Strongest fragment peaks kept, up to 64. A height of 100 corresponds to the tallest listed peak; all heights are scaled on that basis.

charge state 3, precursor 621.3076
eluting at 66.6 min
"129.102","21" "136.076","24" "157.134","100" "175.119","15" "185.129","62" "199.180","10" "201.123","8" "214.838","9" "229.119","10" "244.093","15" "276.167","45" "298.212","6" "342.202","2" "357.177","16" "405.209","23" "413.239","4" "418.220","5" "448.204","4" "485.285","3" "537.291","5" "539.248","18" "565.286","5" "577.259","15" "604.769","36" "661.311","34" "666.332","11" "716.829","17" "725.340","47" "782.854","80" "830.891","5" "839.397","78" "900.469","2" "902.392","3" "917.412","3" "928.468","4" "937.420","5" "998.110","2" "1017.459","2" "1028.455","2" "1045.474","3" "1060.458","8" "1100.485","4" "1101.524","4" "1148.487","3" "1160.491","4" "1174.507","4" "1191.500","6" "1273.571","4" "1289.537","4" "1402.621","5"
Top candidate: ALLDQLMGTARDGDETR
Confidence in the match: 0.99
Calculated monoisotopic mass: 1860.9000 Da
Precursor mass error: +0.5 ppm
Explained intensity: 81%
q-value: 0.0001
From protein: Putative RNA-binding protein Luc7-like 1 (Luc7l, Q9CYI4)
Location: 9-25
Organism: Mus musculus
Annotation:
  175.119 y1
  276.167 y2
  405.209 y3
  577.259 y5
  539.248 y10^2
  604.769 y11^2
  661.311 y12^2
  725.340 y13^2
  782.854 y14^2
  839.397 y15^2
  185.129 b2
  298.212 b3
  413.239 b4
  902.392 y8-NH3
  1060.458 y10-NH3
  1191.500 y11-NH3
  716.829 y13-NH3^2
  157.134 a2
  201.123 int(LD-CO)
  229.119 int(LD)
  244.093 int(DQ)
  342.202 int(LLD)
  357.177 int(LDQ)

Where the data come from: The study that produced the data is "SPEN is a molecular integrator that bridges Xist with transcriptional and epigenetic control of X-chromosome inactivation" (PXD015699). The sample originates from Mus musculus. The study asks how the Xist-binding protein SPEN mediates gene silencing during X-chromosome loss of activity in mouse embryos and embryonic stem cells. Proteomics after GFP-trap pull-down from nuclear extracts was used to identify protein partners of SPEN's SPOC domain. The sample: material: nuclear extract; extract: GFP-trap immunoprecipitate. Digestion protease: trypsin. How were the spectra acquired? On Q Exactive HF-X, using HCD.